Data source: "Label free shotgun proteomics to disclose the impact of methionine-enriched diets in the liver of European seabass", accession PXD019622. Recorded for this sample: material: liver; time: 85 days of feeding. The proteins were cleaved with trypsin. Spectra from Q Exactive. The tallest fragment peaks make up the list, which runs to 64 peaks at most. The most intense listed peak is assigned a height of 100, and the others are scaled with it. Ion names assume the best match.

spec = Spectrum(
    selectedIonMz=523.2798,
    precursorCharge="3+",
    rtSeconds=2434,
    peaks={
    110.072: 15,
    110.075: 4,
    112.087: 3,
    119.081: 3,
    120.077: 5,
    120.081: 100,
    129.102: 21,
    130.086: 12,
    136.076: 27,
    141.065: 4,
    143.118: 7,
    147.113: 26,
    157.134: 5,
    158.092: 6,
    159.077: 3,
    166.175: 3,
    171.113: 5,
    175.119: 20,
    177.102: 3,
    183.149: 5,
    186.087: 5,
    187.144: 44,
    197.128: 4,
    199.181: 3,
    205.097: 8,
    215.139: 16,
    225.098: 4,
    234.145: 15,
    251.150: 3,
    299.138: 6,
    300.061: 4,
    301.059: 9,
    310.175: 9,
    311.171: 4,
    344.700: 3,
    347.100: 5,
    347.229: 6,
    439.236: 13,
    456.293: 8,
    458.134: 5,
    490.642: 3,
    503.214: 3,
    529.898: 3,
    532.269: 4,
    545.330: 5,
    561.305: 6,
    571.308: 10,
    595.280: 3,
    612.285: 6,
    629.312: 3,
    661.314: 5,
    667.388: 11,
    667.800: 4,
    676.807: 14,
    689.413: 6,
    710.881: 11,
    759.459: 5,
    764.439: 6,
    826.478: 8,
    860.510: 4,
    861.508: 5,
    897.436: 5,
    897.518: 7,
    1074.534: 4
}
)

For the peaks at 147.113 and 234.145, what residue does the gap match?
The step is 87.032; serine (S) has residue mass 87.032 and matches it.

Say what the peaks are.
{"y1": 147.113, "y2": 234.145, "y3": 347.229, "y6": 689.413, "y7": 826.478, "y8": 897.518, "y10^2+": 561.305, "y13^2+": 710.881, "b2": 205.097, "y1-H2O": 129.102, "y1-NH3": 130.086, "a2": 177.102, "H immonium": 110.072, "F immonium": 120.081}

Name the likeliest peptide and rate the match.
FGLESHAHTIQISK
Est. probability: 99%

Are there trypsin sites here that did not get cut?
Missed sites: 0.

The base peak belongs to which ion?
m/z 120.081 is F immonium: the immonium ion of phenylalanine.